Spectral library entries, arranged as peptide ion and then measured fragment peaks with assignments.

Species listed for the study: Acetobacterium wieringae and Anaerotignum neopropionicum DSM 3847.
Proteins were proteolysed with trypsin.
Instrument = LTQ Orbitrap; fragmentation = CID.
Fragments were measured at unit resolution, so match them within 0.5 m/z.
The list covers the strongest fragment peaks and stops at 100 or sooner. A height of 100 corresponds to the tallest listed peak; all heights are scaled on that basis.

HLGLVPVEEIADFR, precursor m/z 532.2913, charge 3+
175.1 4.8
215.2 3.8
217.3 2.9
218.1 2.0
248.8 3.4
266.4 2.0
277.0 21.8
286.5 3.3
322.1 2.4
345.2 3.1
349.7 2.9
362.2 100.0
372.3 3.1
374.2 2.5
379.5 2.1
385.2 11.2
392.3 2.6
399.9 3.6
402.5 2.3
417.4 8.0
419.2 10.9 [y3-H2O+]
427.5 2.5
431.1 4.6
431.9 2.0
433.0 2.6
437.5 16.3 [y3+]
439.4 2.9
445.1 2.0
448.1 6.7
467.8 2.9
468.9 3.5
473.2 3.3
478.5 2.4
486.0 6.7
487.2 4.8
487.9 16.4 [b9++]
488.5 5.8
495.5 7.2
496.8 2.8
497.5 6.1
501.6 2.7
503.4 2.1
504.4 9.5
508.5 17.6 [y4+]
513.6 6.8
514.3 55.8
515.1 2.0
518.1 3.3
520.5 7.5 [b5+]
522.6 7.2
544.2 18.9
545.1 2.4
550.3 4.0
551.9 4.6
554.9 3.1
557.5 2.4
567.2 5.2
575.3 2.5
579.9 24.1 [b11++]
587.1 2.3
592.2 2.2
593.2 2.7
595.5 3.3
598.1 3.7
603.6 5.5
606.1 3.3
607.2 4.9
609.7 6.3
615.5 8.3
616.9 3.6
621.3 14.1 [y5+]
628.8 2.8
634.4 2.2
635.1 5.3
636.0 3.0
637.4 5.0
642.9 3.1
650.7 4.0
654.2 2.4
654.9 3.3
659.2 2.1
662.3 5.9
670.7 2.8
681.8 4.9
683.0 2.8
684.9 2.5
690.6 3.6
697.4 8.3
699.2 2.2
710.9 3.0
716.3 2.5
733.8 2.8
740.4 2.2
747.5 3.1
750.2 2.5
760.6 2.2
762.4 2.7
780.5 3.0
799.9 2.1
845.6 4.0 [b8+]
How sure: high